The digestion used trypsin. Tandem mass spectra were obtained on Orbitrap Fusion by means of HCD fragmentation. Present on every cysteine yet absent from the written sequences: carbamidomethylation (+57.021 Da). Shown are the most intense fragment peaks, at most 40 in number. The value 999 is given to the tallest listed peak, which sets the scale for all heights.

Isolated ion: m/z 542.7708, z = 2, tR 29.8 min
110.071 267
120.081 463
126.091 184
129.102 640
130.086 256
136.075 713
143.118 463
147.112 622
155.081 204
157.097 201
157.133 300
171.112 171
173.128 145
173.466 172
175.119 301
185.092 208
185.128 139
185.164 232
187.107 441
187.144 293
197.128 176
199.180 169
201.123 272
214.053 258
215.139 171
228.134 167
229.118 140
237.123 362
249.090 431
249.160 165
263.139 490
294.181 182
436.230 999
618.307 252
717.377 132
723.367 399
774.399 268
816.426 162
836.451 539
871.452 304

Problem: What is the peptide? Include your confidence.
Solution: TM(+15.99)ISVNEFK [99%]

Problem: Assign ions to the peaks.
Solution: 120.081 is F immonium, 129.102 is y1-H2O, 130.086 is y1-NH3, 147.112 is y1, 185.092 is b2-CH4SO, 249.090 is b2, 294.181 is y2, 723.367 is y6, 836.451 is y7
Likely co-fragmented peptide: DVPGVGDDALK (2+, m/z 543.28): 618.307 is y6, 717.377 is y7, 774.399 is y8, 871.452 is y9